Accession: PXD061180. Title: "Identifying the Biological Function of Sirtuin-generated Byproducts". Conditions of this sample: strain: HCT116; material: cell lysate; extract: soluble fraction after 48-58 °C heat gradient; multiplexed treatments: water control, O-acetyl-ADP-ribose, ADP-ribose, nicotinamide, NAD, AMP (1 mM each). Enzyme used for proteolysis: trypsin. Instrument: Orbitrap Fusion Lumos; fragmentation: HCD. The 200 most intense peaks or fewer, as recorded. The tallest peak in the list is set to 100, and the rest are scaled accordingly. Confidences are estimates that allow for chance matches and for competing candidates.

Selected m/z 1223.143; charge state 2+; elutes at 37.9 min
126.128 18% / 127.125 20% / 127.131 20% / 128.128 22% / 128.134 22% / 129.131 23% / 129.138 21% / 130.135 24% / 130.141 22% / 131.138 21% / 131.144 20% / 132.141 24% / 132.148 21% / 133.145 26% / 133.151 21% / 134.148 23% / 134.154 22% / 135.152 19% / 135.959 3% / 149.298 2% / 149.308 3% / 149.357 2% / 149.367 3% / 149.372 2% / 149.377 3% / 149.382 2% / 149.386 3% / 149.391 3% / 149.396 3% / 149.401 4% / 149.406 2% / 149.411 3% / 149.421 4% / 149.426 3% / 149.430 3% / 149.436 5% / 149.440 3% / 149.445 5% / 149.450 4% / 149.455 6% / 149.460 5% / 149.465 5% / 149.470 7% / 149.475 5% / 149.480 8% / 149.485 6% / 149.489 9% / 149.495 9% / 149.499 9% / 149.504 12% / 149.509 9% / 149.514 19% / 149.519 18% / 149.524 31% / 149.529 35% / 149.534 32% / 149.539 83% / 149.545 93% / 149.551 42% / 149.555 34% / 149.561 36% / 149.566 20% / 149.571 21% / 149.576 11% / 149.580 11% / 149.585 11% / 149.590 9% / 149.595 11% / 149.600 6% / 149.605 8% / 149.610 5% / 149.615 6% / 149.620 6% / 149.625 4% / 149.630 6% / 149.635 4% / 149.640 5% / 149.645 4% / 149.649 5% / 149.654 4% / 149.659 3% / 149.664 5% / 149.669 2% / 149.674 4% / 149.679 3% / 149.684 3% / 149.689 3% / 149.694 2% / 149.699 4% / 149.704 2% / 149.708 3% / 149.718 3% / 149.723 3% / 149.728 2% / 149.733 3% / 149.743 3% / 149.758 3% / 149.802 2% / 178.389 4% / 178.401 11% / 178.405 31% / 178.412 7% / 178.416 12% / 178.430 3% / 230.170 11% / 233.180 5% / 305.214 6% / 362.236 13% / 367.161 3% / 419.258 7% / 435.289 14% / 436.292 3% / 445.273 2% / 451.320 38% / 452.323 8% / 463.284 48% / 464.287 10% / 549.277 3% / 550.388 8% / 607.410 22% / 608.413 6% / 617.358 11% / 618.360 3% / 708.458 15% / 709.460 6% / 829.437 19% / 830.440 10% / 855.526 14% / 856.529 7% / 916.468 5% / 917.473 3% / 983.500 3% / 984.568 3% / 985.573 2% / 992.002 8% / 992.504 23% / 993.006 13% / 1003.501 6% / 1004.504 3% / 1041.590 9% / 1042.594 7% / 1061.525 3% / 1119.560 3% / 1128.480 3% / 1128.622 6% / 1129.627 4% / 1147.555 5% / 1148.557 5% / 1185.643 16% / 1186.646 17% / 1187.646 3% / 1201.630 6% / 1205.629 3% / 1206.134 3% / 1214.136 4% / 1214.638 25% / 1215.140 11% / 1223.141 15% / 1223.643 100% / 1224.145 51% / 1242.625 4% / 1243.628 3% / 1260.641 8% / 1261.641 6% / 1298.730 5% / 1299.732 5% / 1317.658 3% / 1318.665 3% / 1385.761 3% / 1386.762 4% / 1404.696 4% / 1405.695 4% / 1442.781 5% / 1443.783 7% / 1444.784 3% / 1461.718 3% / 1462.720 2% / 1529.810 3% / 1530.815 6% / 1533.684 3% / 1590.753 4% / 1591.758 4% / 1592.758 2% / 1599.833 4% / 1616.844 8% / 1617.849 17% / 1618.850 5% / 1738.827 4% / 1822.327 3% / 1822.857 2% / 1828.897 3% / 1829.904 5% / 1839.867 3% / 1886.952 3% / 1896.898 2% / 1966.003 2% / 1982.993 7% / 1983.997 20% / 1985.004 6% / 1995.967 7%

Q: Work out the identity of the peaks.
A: y1 at 451.32, y2 at 550.39, y3 at 607.41, y4 at 708.46, y5 at 855.53, y6 at 984.57, y7 at 1041.59, y8 at 1128.62, y9 at 1185.64, y10 at 1298.73, y11 at 1385.76, y12 at 1442.78, y13 at 1529.81, y14 at 1616.84, y18 at 1982.99, y18++ at 992.00, b1 at 362.24, b2 at 463.28, b4 at 617.36, b6 at 829.44, b7 at 916.47, b8 at 1003.50, b10 at 1147.56, b11 at 1260.64, b12 at 1317.66, b13 at 1404.70, b14 at 1461.72, b15 at 1590.75, b2-H2O at 445.27, b11-H2O at 1242.63, a2 at 435.29, a10 at 1119.56, precursor-H2O++ at 1214.14, precursor-NH3++ at 1214.64, precursor++ at 1223.14, internal PGPD at 367.16, tag ion at 305.21, reporter ion at 126.13, reporter ion at 127.13, reporter ion at 127.13, reporter ion at 128.13, reporter ion at 128.13, reporter ion at 129.13, reporter ion at 129.14, reporter ion at 130.14, reporter ion at 130.14, reporter ion at 131.14, reporter ion at 131.14, reporter ion at 132.14, reporter ion at 132.15, reporter ion at 133.15, reporter ion at 133.15, reporter ion at 134.15, reporter ion at 134.15, reporter ion at 135.15, a2 iso1 at 436.29, y1 iso1 at 452.32, b2 iso1 at 464.29, y3 iso1 at 608.41, b4 iso1 at 618.36, y4 iso1 at 709.46, b6 iso1 at 830.44, y5 iso1 at 856.53, b7 iso1 at 917.47, y6 iso1 at 985.57, b8 iso1 at 1004.50, y7 iso1 at 1042.59, y8 iso1 at 1129.63, b10 iso1 at 1148.56, y9 iso1 at 1186.65, y9 iso2 at 1187.65, precursor-NH3++ iso1 at 1215.14, b11-H2O iso1 at 1243.63, b11 iso1 at 1261.64, y10 iso1 at 1299.73, b12 iso1 at 1318.67, y11 iso1 at 1386.76, b13 iso1 at 1405.70, y12 iso1 at 1443.78, y12 iso2 at 1444.78, b14 iso1 at 1462.72, b15 iso1 at 1591.76, b15 iso2 at 1592.76

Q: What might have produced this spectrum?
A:
- (tmtpro)-GTPGPDSSGSLGSGEFTGVK(tmtpro) [0.99]

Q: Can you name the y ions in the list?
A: y1, y2, y3, y4, y5, y6, y7, y8, y9, y10, y11, y12, y13, y14 and y18.